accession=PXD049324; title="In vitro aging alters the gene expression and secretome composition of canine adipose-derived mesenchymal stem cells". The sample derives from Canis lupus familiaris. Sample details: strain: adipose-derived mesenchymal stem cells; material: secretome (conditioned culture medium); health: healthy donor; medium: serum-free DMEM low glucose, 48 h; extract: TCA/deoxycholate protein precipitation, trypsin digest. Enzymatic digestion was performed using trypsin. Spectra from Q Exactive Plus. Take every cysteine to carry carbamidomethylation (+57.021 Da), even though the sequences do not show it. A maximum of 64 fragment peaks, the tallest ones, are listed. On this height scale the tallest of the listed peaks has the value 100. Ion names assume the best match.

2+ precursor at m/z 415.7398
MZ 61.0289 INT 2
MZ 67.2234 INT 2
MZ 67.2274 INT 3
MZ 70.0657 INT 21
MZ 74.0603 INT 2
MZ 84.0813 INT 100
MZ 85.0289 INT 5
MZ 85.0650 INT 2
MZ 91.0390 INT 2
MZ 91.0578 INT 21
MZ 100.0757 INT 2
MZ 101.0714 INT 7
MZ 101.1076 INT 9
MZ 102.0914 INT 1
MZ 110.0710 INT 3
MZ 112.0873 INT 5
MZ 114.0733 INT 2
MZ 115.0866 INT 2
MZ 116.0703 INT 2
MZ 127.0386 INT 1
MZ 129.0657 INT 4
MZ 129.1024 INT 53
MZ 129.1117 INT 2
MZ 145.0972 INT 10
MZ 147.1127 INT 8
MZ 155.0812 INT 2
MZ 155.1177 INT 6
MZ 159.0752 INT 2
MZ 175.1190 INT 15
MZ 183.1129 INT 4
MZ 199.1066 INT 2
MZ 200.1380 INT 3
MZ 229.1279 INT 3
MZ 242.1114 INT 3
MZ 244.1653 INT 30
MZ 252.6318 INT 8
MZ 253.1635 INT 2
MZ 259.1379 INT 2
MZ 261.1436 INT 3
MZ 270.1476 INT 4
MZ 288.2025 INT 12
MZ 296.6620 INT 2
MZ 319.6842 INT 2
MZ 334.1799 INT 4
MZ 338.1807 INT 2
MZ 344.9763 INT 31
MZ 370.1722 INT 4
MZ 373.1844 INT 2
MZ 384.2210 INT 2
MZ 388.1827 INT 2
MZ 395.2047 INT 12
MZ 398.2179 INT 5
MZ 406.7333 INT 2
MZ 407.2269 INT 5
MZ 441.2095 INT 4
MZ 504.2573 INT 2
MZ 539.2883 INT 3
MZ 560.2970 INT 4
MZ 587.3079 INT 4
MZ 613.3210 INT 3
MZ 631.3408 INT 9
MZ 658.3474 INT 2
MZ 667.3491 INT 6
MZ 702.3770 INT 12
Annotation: y1 +K 147.1127; y2 +P 244.1653; y7 631.3408; y8 +A 702.3770; b2 +KA 200.1380; b7 587.3079; y1-H2O 129.1024; y4-H2O 384.2210; b2-NH3 183.1129; b3-H2O 253.1635; a1 101.1076; parent-H2O++ 406.7333; parent-NH3++ 407.2269; imm. P 70.0657; imm. T 74.0603; imm. K-NH3 84.0813
Matches: {"KAAGTGTPK": "high, 99%"}
PTMs: none
Error: -0.9 ppm
Cleavages seen: 4 of 8
Order not shown by the fragments: A3-T7